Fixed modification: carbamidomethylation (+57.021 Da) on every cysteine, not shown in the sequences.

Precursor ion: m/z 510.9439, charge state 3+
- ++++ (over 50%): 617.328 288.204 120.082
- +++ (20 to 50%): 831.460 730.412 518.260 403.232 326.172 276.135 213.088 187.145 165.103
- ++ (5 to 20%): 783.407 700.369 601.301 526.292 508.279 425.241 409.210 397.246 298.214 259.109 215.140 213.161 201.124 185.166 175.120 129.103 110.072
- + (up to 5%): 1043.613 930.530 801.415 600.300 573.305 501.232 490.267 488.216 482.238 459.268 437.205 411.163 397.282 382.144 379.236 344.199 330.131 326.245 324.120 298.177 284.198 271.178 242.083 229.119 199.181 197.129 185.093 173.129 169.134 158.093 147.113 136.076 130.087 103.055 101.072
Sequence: FQPDLVTIVDDLR
Match confidence: 0.99
Modified residues: none; Elemental formula: C69H111N17O22; Precursor error: +0.6 ppm; Intensity explained: 82%; Protein: Ubiquitin carboxyl-terminal hydrolase 24 (USP24, Q9UPU5); Neutral mass: 1529.810 Da; Stretches of unproven order: F1-Q2, P3-D4
Marked peaks: 101.072 is Imm-Q, 120.082 is Imm-F, 158.093 is y1-NH3, 173.129 is int(VT-CO), 175.120 is y1, 185.093 is int(PD-CO), 185.166 is int(LV-CO), 187.145 is int(TI-CO), 197.129 is int(TI-H2O), 201.124 is int(VT), 213.088 is int(PD), 213.161 is int(LV), 215.140 is int(TI), 229.119 is int(DL), 259.109 is b2-NH3, 271.178 is y2-NH3, 276.135 is b2, 288.204 is y2, 326.172 is int(PDL), 330.131 is int(VDD), 403.232 is y3, 425.241 is int(PDLV), 488.216 is b4, 501.232 is y4-NH3, 518.260 is y4, 526.292 is int(PDLVT), 573.305 is a5, 600.300 is y5-NH3, 601.301 is b5, 617.328 is y5, 700.369 is b6, 730.412 is y6, 783.407 is b7-H2O, 801.415 is b7, 831.460 is y7, 930.530 is y8, 1043.613 is y9

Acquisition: The sample was prepared from Homo sapiens. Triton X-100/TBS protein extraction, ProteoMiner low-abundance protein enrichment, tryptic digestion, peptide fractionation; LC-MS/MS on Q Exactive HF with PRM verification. Enzymatic digestion was performed using trypsin. Fragmentation was carried out by HCD.